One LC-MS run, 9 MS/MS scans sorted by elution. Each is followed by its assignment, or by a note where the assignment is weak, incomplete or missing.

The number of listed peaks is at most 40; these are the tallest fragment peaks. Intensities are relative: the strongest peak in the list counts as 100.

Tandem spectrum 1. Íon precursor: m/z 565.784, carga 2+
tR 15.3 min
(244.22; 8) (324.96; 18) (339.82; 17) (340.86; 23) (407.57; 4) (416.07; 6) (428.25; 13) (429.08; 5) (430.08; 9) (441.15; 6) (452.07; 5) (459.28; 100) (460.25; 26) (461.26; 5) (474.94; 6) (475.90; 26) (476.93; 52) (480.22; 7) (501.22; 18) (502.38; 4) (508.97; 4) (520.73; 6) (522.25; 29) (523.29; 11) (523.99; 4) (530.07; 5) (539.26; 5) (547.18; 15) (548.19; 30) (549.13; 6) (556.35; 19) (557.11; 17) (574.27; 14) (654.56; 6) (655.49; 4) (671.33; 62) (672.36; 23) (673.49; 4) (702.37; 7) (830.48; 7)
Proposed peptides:
1) LGEQQDPSQK with an M+1 precursor, almost certain
Monoisotopic mass: 1128.5411 Da | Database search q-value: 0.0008 | Protein's organism: Acidithiobacillus caldus
Identified fragments: 459.28 is y4, 671.33 is b6, 460.25 is y4 13C, 672.36 is b6 13C, 574.27 is y5, 428.25 is b4, 702.37 is y6, 830.48 is y7, 480.22 is y8++, 429.08 is b4 13C, 539.26 is b5-NH3, 508.97 is y9++

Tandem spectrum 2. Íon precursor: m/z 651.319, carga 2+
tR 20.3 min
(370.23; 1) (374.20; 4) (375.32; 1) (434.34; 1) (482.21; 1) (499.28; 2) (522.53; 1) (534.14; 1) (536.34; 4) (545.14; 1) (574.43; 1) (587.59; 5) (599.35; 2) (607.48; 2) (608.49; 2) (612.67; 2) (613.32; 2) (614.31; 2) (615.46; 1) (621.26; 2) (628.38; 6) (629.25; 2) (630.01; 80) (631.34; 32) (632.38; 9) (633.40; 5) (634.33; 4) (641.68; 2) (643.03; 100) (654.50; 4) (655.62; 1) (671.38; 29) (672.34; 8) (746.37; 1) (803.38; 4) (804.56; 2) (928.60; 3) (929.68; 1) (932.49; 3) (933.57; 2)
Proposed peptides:
1) (carb)-AVREGDQEQAR, more likely than not
Identified fragments: 631.34 is y5, 671.38 is b6, 632.38 is y5 13C, 672.34 is b6 13C, 803.38 is y7, 374.20 is y3, 932.49 is y8, 613.32 is y5-H2O, 804.56 is y7 13C, 933.57 is y8 13C, 375.32 is y3 13C

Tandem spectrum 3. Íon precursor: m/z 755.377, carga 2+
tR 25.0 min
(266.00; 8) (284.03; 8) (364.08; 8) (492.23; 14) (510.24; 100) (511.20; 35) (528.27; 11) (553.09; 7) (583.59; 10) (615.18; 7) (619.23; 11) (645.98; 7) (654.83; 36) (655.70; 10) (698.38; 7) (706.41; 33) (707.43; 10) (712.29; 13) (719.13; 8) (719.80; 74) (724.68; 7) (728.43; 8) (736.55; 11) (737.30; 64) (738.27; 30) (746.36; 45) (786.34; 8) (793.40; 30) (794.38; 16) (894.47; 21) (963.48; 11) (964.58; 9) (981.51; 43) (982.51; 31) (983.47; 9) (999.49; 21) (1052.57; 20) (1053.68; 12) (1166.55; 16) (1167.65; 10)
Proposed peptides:
1) AEAANASTSPVPEHK with an M+1 precursor, almost certain
Monoisotopic mass: 1507.7267 Da | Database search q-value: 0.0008 | Protein's organism: Acidithiobacillus caldus
Identified fragments: 510.24 is y4, 719.80 is y14++, 746.36 is prec-H2O++, 981.51 is y9, 654.83 is y13++, 511.20 is y4 13C, 706.41 is y6, 982.51 is y9 13C, 793.40 is y7, 894.47 is y8, 999.49 is b11, 1052.57 is y10, 1166.55 is y11, 794.38 is y7 13C, 492.23 is y4-H2O, 1053.68 is y10 13C, 963.48 is y9-H2O, 528.27 is b6, 619.23 is y12++, 707.43 is y6 13C, 1167.65 is y11 13C, 964.58 is y9-H2O 13C, 284.03 is y2, 786.34 is b9-NH3, 698.38 is b8-H2O, 615.18 is b7, 645.98 is y13-H2O++

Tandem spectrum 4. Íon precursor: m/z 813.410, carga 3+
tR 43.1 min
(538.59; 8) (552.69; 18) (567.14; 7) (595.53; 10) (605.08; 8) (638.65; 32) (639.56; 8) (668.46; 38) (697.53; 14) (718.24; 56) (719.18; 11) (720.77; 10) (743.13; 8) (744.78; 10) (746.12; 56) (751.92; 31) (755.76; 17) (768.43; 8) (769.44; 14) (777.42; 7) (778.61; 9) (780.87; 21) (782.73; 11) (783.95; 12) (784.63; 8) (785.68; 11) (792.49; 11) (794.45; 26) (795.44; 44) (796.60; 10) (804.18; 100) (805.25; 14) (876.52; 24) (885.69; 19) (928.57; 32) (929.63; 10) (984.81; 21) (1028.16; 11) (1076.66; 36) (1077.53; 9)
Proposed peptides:
1) LATPSPSPRPSAEAM(ox)PYPPMPAR with an M+1 precursor, more likely than not
Identified fragments: 804.18 is b16++, 718.24 is y20+++, 668.46 is y6, 1076.66 is y20++, 638.65 is y11++, 928.57 is y8, 751.92 is y21+++, 876.52 is b17-H2O++, 984.81 is y18++, 885.69 is b17++, 755.76 is b15++, 1028.16 is y19++, 929.63 is y8 13C, 595.53 is y16+++, 567.14 is b6

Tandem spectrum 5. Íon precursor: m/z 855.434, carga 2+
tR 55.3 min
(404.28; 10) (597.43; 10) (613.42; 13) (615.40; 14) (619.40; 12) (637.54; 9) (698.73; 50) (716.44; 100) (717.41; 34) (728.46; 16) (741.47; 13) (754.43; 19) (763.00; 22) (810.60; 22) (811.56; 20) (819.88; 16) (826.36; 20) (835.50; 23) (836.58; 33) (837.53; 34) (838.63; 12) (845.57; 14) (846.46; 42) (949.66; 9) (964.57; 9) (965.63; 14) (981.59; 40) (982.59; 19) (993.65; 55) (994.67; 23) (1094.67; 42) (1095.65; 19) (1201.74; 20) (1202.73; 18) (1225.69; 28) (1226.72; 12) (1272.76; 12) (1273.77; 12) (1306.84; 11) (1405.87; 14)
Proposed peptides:
1) ALEGLMLQHPWEER with an M+1 precursor, almost certain
Monoisotopic mass: 1707.8403 Da | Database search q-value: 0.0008 | Protein's organism: Acidithiobacillus caldus
Identified fragments: 716.44 is y5, 993.65 is b9, 698.73 is y11++, 1094.67 is y8, 981.59 is y7, 717.41 is y5 13C, 1225.69 is y9, 835.50 is y6-H2O, 994.67 is b9 13C, 810.60 is y13-H2O++, 763.00 is y12++, 1095.65 is y8 13C, 982.59 is y7 13C, 728.46 is b7, 615.40 is b6, 1405.87 is b12, 965.63 is a9, 613.42 is y9++, 619.40 is y4, 1226.72 is y9 13C, 597.43 is b6-H2O, 964.57 is y7-NH3

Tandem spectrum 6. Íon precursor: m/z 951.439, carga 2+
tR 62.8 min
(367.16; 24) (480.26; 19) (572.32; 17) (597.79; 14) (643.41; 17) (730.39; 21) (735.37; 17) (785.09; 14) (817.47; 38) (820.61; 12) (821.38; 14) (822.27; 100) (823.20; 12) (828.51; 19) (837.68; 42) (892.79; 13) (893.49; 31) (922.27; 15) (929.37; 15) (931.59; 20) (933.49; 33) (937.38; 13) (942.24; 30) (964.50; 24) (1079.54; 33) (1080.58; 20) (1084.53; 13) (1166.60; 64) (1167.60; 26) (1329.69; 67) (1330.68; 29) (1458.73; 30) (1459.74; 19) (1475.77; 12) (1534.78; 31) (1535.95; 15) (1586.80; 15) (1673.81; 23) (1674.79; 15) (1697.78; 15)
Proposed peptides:
1) NLSQEYSDFSSYIYGK with an M+1 precursor, almost certain
Monoisotopic mass: 1899.8527 Da | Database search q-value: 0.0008 | Protein's organism: Acidithiobacillus caldus
Identified fragments: 822.27 is b7, 1329.69 is y11, 1166.60 is y10, 837.68 is y14++, 817.47 is y7, 1079.54 is y9, 1534.78 is b13, 1458.73 is y12, 942.24 is prec-H2O++, 1330.68 is y11 13C, 1167.60 is y10 13C, 367.16 is y3, 964.50 is y8, 1673.81 is y14, 730.39 is y6, 1080.58 is y9 13C, 828.51 is y14-H2O++, 1459.74 is y12 13C, 480.26 is y4, 735.37 is b6, 643.41 is y5, 572.32 is b5, 1535.95 is b13 13C, 1674.79 is y14 13C, 1586.80 is y13, 1697.78 is b14, 785.09 is y13-H2O++, 1084.53 is b9, 937.38 is b8, 823.20 is b7 13C

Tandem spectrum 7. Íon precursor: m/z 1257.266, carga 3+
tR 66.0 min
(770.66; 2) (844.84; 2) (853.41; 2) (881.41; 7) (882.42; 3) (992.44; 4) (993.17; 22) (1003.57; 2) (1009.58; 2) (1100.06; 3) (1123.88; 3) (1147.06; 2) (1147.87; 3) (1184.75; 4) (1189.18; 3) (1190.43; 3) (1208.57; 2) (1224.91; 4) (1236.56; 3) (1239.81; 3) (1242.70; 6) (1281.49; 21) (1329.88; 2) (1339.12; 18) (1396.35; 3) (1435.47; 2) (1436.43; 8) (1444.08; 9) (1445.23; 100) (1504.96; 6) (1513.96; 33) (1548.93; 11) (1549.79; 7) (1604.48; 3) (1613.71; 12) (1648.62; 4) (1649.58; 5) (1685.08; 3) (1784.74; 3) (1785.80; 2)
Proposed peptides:
1) TTQAAAEAHPDDLANYDAILFGTPTRFGN(deam)MSGQMR with an M+1 precursor, about even
2) TTQAAAEAHPDDLAN(deam)YDAILFGTPTRFGNMSGQMR with an M+1 precursor, less likely
3) TTQAAAEAHPDDLANYDAILFGTPTRFGNMSGQ(deam)MR with an M+1 precursor, less likely
Identified fragments (first sequence): 993.17 is y18++, 1281.49 is y23++, 1339.12 is y24++, 1613.71 is y29++, 1548.93 is y28++, 1242.70 is b24++, 1224.91 is y22++, 1784.74 is b17, 1396.35 is y25++, 1189.18 is y21++, 1190.43 is b12-H2O, 1147.06 is y32+++, 1785.80 is b17 13C, 1208.57 is b12, 853.41 is a9

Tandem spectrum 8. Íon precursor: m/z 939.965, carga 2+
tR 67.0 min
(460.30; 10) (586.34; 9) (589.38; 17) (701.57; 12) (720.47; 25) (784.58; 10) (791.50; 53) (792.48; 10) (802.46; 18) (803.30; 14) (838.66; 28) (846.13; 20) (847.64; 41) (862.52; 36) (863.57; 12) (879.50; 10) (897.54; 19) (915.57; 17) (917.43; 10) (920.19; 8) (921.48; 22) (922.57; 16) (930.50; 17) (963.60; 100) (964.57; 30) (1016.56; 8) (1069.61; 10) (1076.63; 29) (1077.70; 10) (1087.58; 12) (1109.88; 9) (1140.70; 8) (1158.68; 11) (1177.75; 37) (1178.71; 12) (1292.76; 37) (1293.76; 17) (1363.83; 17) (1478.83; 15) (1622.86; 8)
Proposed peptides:
1) ALAGSDADTITAAMEALEK with an M+1 precursor, almost certain
Monoisotopic mass: 1876.9088 Da | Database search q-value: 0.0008 | Protein's organism: Acidithiobacillus caldus
Identified fragments: 963.60 is y9, 791.50 is y7, 847.64 is y17++, 1292.76 is y12, 1177.75 is y11, 862.52 is y8, 964.57 is y9 13C, 1076.63 is y10, 838.66 is y17-H2O++, 720.47 is y6, 897.54 is b10-H2O, 802.46 is b9, 1363.83 is y13, 915.57 is b10, 589.38 is y5, 930.50 is prec-H2O++, 1293.76 is y12 13C, 1478.83 is y14, 701.57 is b8, 1178.71 is y11 13C, 1087.58 is b12, 863.57 is y8 13C, 1158.68 is b13, 460.30 is y4, 792.48 is y7 13C, 1077.70 is y10 13C, 1069.61 is b12-H2O, 586.34 is b7, 1016.56 is b11, 1140.70 is b13-H2O, 1622.86 is y16

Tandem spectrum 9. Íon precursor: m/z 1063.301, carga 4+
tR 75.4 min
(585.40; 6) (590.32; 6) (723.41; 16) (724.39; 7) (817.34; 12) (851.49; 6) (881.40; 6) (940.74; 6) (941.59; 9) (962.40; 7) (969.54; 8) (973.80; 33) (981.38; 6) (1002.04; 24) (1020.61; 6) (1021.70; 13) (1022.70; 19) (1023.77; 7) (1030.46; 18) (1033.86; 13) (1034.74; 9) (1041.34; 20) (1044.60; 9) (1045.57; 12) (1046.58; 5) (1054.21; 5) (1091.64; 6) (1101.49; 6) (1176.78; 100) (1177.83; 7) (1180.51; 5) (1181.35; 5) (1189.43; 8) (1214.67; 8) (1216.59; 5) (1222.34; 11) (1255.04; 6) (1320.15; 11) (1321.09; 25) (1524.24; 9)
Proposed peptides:
1) MLLTQGPSQGHPGGTNRLEIIDLESTAIDLPRDPHELLD with an M+1 precursor, about even
Identified fragments: 723.41 is y6, 1033.86 is y28+++, 1044.60 is b20++, 1091.64 is y9

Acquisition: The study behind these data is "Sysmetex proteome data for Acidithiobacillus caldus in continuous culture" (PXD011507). Material from Acidithiobacillus caldus was analysed. The peptides result from digestion with trypsin. For these measurements the instrument was LTQ Orbitrap Elite and fragmentation was done by CID. Expect fragment mass errors of up to 0.5 m/z.